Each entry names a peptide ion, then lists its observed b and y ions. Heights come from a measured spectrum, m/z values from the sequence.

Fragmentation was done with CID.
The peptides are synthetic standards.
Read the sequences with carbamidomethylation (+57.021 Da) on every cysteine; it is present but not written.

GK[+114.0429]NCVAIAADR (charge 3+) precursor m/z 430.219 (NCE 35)
175.1190  21 (y1)
216.6137  6 (y4^2+)
273.1557  47 (y5^2+)
287.6237  2 (b4^2+)
290.1459  13 (y2)
300.1666  11 (b2)
308.6743  19 (y6^2+)
337.1580  74 (b5^2+)
358.2085  18 (y7^2+)
361.1830  100 (y3)
372.6765  83 (b6^2+)
414.2096  7 (b3)
464.7371  87 (b8^2+)
495.2453  4 (y9^2+)
500.2556  16 (b9^2+)
545.3042  100 (y5)
574.2402  9 (b4)
616.3413  87 (y6)
673.3086  17 (b5)
744.3458  38 (b6)
857.4298  3 (b7)

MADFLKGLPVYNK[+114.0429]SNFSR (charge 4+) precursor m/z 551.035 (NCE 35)
175.1190  4 (y1)
203.0849  4 (b2)
262.1510  3 (y2)
318.1118  3 (b3)
409.2194  7 (y3)
410.2072  2 (y9^3+)
426.7198  4 (y6^2+)
438.7360  6 (b8^2+)
442.5581  47 (y10^3+)
465.1802  2 (b4)
480.2528  1 (y11^3+)
483.7412  8 (y7^2+)
487.2624  4 (b9^2+)
499.2599  1 (y12^3+)
523.2623  15 (y4)
531.2816  8 (b13^3+)
536.7966  4 (b10^2+)
541.9583  3 (y13^3+)
565.2729  10 (y8^2+)
578.2643  4 (b5)
579.6530  5 (y14^3+)
610.2944  16 (y5)
614.8071  4 (y9^2+)
618.3283  1 (b11^2+)
628.6757  11 (y15^3+)
647.3293  3 (b16^3+)
663.3335  46 (y10^2+)
667.0181  100 (y16^3+)
675.3497  3 (b12^2+)
676.3400  1 (b17^3+)
690.6971  43 (y17^3+)
706.3593  1 (b6)
719.8755  4 (y11^2+)
748.3862  7 (y12^2+)
763.3807  4 (b7)
812.4337  1 (y13^2+)
852.4323  2 (y6)
876.4648  14 (b8)

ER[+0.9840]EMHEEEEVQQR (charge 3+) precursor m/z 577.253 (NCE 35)
175.1190  8 (y1)
208.5924  1 (b3^2+)
216.1217  6 (y3^2+)
265.6559  8 (y4^2+)
287.1350  1 (b2)
303.1775  26 (y2)
330.1772  3 (y5^2+)
342.6421  5 (b5^2+)
394.6985  14 (y6^2+)
407.1634  15 (b6^2+)
416.1776  4 (b3)
431.2361  100 (y3)
471.6847  8 (b7^2+)
523.7411  6 (y8^2+)
530.3045  45 (y4)
536.2060  14 (b8^2+)
547.2181  21 (b4)
592.2706  10 (y9^2+)
600.7273  11 (b9^2+)
650.2615  11 (b10^2+)
657.7908  25 (y10^2+)
659.3471  29 (y5)
684.2770  3 (b5)
714.2908  7 (b11^2+)
722.3121  30 (y11^2+)
778.3201  18 (b12^2+)
788.3897  16 (y6)
800.8546  3 (y12^2+)
813.3196  1 (b6)
917.4323  1 (y7)
1183.5338  8 (y9)

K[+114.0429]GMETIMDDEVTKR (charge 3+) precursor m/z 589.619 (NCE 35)
175.1190  6 (y1)
202.6344  3 (y3^2+)
252.1686  7 (y4^2+)
280.6285  1 (b4^2+)
300.1666  10 (b2)
303.2139  6 (y2)
316.6899  18 (y5^2+)
331.1523  2 (b5^2+)
374.2034  51 (y6^2+)
387.6944  2 (b6^2+)
404.2616  32 (y3)
431.2071  28 (b3)
431.7169  10 (y7^2+)
453.2146  4 (b7^2+)
497.2371  60 (y8^2+)
503.3300  52 (y4)
510.7281  5 (b8^2+)
553.7792  27 (y9^2+)
560.2497  13 (b4)
568.2416  5 (b9^2+)
604.3030  28 (y10^2+)
632.3726  24 (y5)
661.2974  27 (b5)
668.8243  31 (y11^2+)
682.2971  4 (b11^2+)
732.8209  30 (b12^2+)
734.3445  63 (y12^2+)
747.3995  22 (y6)
762.8553  100 (y13^2+)
774.3815  52 (b6)
796.8683  3 (b13^2+)
862.4265  44 (y7)
905.4219  8 (b7)
993.4670  25 (y8)
1020.4489  8 (b8)
1106.5510  3 (y9)
1135.4758  5 (b9)
1207.5988  1 (y10)
1264.5184  3 (b10)

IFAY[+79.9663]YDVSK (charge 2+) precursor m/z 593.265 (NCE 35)
234.1448  3 (y2)
261.1598  20 (b2)
332.1969  4 (b3)
333.2133  3 (y3)
448.2402  2 (y4)
463.1888  7 (y7^2+)
536.7230  29 (y8^2+)
575.2265  10 (b4)
611.3035  7 (y5)
853.3168  3 (b6)
854.3332  15 (y6)
925.3703  100 (y7)
952.3852  3 (b7)
1039.4172  1 (b8)
1072.4387  8 (y8)

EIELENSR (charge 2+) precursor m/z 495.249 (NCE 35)
175.1190  4 (y1)
243.1339  22 (b2)
262.1510  31 (y2)
309.6639  4 (y5^2+)
372.1765  11 (b3)
374.1852  38 (y6^2+)
376.1939  76 (y3)
430.7273  7 (y7^2+)
485.2606  4 (b4)
505.2365  100 (y4)
614.3032  4 (b5)
618.3206  42 (y5)
728.3461  16 (b6)
747.3632  29 (y6)

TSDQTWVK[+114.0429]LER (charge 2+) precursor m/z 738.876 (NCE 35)
304.1139  18 (b3)
379.7296  1 (y5^2+)
417.2456  35 (y3)
432.1725  8 (b4)
523.2931  3 (y7^2+)
530.7565  2 (b8^2+)
533.2202  11 (b5)
587.2986  8 (b9^2+)
644.8359  39 (y9^2+)
659.3835  100 (y4)
688.3519  12 (y10^2+)
719.2995  12 (b6)
758.4519  77 (y5)
818.3679  21 (b7)
944.5312  76 (y6)
1045.5789  45 (y7)
1060.5059  15 (b8)
1173.5898  17 (b9)
1288.6644  3 (y9)
1302.6324  12 (b10)

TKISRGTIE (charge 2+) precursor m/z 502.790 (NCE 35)
148.0604  3 (y1)
230.1499  19 (b2)
261.1445  4 (y2)
343.2340  13 (b3)
372.7218  5 (b7^2+)
419.2137  2 (y4)
429.2638  38 (b8^2+)
430.2660  17 (b4)
452.2665  11 (y8^2+)
575.3148  4 (y5)
586.3671  4 (b5)
643.3886  2 (b6)
662.3468  43 (y6)
744.4363  11 (b7)
775.4308  100 (y7)
857.5203  20 (b8)

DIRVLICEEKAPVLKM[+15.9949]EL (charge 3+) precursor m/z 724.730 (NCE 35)
385.2194  5 (b3)
408.1799  11 (y3)
423.2437  5 (y7^2+)
458.7622  7 (y8^2+)
484.2878  5 (b4)
500.2682  2 (b8^2+)
522.8098  7 (y9^2+)
536.2748  11 (y4)
587.3311  9 (y10^2+)
597.3719  18 (b5)
628.8370  5 (b10^2+)
649.3589  18 (y5)
651.8523  7 (y11^2+)
664.3556  84 (b11^2+)
710.4559  34 (b6)
712.8820  5 (b12^2+)
731.8677  5 (y12^2+)
748.4274  9 (y6)
762.4161  18 (b13^2+)
818.9582  36 (b14^2+)
844.9517  2 (y14^2+)
845.4801  73 (y7)
870.4866  11 (b7)
883.0057  100 (b15^2+)
894.4859  2 (y15^2+)
916.5172  25 (y8)
956.5234  7 (b16^2+)
999.5292  23 (b8)
1044.6122  5 (y9)
1128.5718  32 (b9)
1256.6667  7 (b10)
1327.7039  5 (b11)

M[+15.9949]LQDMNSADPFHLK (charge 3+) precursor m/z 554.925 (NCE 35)
260.1969  4 (y2)
261.1267  21 (b2)
321.1921  62 (y5^2+)
378.7056  12 (y6^2+)
389.1853  17 (b3)
397.2558  12 (y3)
414.2242  12 (y7^2+)
457.7402  12 (y8^2+)
504.2122  17 (b4)
514.7616  21 (y9^2+)
544.3242  21 (y4)
580.2819  17 (y10^2+)
635.2527  21 (b5)
637.7953  50 (y11^2+)
641.3770  62 (y5)
701.8246  100 (y12^2+)
749.2957  21 (b6)
756.4039  54 (y6)
758.3666  17 (y13^2+)
827.4410  12 (y7)
836.3277  8 (b7)
914.4730  12 (y8)
1022.3918  12 (b9)

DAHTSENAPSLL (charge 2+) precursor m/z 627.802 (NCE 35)
245.1860  4 (y2)
429.2708  78 (y4)
462.1963  3 (b9^2+)
500.3079  7 (y5)
505.7123  6 (b10^2+)
562.2543  55 (b11^2+)
570.2882  1 (y11^2+)
614.3508  3 (y6)
641.2526  3 (b6)
755.2955  8 (b7)
826.3326  100 (b8)
923.3854  2 (b9)
1010.4174  9 (b10)
1123.5015  4 (b11)

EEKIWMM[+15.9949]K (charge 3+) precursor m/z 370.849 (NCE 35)
213.0980  10 (y3^2+)
294.1482  20 (y2)
306.1376  82 (y4^2+)
343.6790  13 (b5^2+)
362.6797  25 (y5^2+)
425.1887  100 (y3)
426.7271  30 (y6^2+)
482.7170  57 (b7^2+)
611.2680  23 (y4)

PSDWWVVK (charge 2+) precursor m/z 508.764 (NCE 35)
147.1128  7 (y1)
185.0921  24 (b2)
246.1812  17 (y2)
300.1190  21 (b3)
345.2496  15 (y3)
359.2078  2 (y5^2+)
416.7213  9 (y6^2+)
460.2372  10 (y7^2+)
486.1983  25 (b4)
531.3289  39 (y4)
672.2776  16 (b5)
717.4083  43 (y5)
771.3461  23 (b6)
832.4352  100 (y6)
870.4145  32 (b7)

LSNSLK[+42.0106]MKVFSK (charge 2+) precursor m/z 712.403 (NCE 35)
234.1448  17 (y2)
315.1663  5 (b3)
381.2133  48 (y3)
402.1983  8 (b4)
455.2650  3 (y7^2+)
472.7653  1 (b8^2+)
480.2816  45 (y4)
511.8070  8 (y8^2+)
515.2824  7 (b5)
522.2995  2 (b9^2+)
555.3230  21 (y9^2+)
595.8337  2 (b10^2+)
608.3766  31 (y5)
612.3445  78 (y10^2+)
639.3497  6 (b11^2+)
655.8605  63 (y11^2+)
685.3879  22 (b6)
739.4171  58 (y6)
816.4284  11 (b7)
909.5226  100 (y7)
944.5234  16 (b8)
1022.6067  31 (y8)
1043.5918  68 (b9)
1109.6387  32 (y9)
1190.6602  54 (b10)
1223.6816  11 (y10)
1277.6923  25 (b11)
1310.7137  2 (y11)